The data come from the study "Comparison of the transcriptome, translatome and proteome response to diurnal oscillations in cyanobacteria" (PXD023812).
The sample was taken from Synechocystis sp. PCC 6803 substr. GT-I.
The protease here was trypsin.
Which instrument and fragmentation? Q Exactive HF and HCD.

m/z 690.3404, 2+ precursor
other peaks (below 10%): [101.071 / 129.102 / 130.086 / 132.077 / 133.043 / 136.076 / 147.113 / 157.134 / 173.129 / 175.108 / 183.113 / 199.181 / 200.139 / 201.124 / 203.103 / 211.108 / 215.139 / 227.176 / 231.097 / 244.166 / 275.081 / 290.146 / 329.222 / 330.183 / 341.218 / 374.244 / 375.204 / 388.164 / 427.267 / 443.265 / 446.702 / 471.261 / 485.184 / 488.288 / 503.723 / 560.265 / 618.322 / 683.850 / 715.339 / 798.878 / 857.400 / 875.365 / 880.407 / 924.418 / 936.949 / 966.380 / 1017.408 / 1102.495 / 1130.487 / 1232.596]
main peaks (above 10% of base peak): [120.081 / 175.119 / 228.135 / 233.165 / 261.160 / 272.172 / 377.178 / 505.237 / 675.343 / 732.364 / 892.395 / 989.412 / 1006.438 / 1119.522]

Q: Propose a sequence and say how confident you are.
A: FLINC[Carbamidomethyl]GGLQSDR (99%)

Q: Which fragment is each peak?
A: 101.071 -> Q immonium, 120.081 -> F immonium, 133.043 -> C(cam) immonium, 175.119 -> y1, 199.181 -> LI-CO internal, 200.139 -> IN-CO internal, 227.176 -> LI internal, 228.135 -> IN internal, 233.165 -> a2, 261.160 -> b2, 275.081 -> NC[Carbamidomethyl] internal, 290.146 -> y2, 341.218 -> LIN internal, 374.244 -> b3, 377.178 -> y3, 388.164 -> INC[Carbamidomethyl] internal, 446.702 -> y8²⁺, 471.261 -> b4-NH3, 488.288 -> b4, 503.723 -> y9²⁺, 505.237 -> y4, 560.265 -> y10²⁺, 618.322 -> y5, 675.343 -> y6, 715.339 -> y7-NH3, 732.364 -> y7, 875.365 -> y8-NH3, 892.395 -> y8, 989.412 -> y9-NH3, 1006.438 -> y9, 1102.495 -> y10-NH3, 1119.522 -> y10, 1232.596 -> y11

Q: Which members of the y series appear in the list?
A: y1, y2, y3, y4, y5, y6, y7, y8, y9, y10 and y11.